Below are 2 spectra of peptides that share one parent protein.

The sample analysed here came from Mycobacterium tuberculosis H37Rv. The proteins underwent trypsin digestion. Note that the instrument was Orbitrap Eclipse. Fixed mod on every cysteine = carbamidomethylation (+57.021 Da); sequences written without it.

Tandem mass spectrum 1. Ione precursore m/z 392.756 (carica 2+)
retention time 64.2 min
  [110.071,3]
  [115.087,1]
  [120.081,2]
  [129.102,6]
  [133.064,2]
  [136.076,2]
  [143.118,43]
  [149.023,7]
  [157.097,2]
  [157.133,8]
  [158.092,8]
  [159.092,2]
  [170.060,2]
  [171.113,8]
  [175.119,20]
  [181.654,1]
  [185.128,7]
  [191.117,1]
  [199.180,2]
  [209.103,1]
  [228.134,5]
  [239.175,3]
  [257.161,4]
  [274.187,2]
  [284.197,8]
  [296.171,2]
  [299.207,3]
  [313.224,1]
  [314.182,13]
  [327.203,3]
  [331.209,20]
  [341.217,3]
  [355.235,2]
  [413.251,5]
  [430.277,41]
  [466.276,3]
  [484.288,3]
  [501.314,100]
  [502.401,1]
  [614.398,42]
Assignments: 129.102 is int(VG-CO), 143.118 is a2, 157.097 is int(VG), 157.133 is int(IA-CO), 158.092 is y1-NH3, 171.113 is b2, 175.119 is y1, 185.128 is int(IA), 228.134 is int(AVG), 257.161 is y2-NH3, 274.187 is y2, 284.197 is b3, 314.182 is y3-NH3, 327.203 is int(AVGV), 331.209 is y3, 341.217 is int(IAVG), 355.235 is b4, 413.251 is y4-NH3, 430.277 is y4, 484.288 is y5-NH3, 501.314 is y5, 614.398 is y6
Sequence: GLIAVGVR
Estimated probability: 99%

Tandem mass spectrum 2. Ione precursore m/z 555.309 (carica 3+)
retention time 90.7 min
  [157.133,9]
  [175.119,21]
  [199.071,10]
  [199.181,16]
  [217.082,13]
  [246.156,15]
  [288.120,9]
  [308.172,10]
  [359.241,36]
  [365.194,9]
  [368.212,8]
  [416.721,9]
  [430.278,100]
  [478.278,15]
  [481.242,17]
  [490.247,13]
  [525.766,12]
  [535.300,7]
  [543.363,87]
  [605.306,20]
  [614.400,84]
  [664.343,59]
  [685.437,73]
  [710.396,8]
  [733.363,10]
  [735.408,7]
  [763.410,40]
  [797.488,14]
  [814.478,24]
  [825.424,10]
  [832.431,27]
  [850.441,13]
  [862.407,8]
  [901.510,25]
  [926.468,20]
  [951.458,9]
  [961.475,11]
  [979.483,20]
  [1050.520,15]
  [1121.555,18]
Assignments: 175.119 is y1, 199.071 is int(SE-H2O), 217.082 is int(SE), 246.156 is y2, 288.120 is int(SEA), 308.172 is b3, 359.241 is y3, 365.194 is b4, 416.721 is b9-H2O 2+, 430.278 is y4, 478.278 is b5, 481.242 is b10-H2O 2+, 490.247 is b10 2+, 525.766 is b11 2+, 535.300 is b6, 543.363 is y5, 614.400 is y6, 664.343 is b7, 685.437 is y7, 763.410 is b8, 814.478 is y8, 832.431 is b9-H2O, 850.441 is b9, 901.510 is y9, 961.475 is b10-H2O, 979.483 is b10, 1050.520 is b11, 1121.555 is b12
Sequence: VAHGIGEVSEAALALAR
Estimated probability: 99%

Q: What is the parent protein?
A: Possible bifunctional enzyme long-chain acyl-CoA synthase and lipase (Rv1683, O33185).

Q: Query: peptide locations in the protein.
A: VAHGIGEVSEAALALAR (393-409), GLIAVGVR (489-496).

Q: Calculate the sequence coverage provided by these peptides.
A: The sequence coverage is 25 of 999 residues, equal to 3%.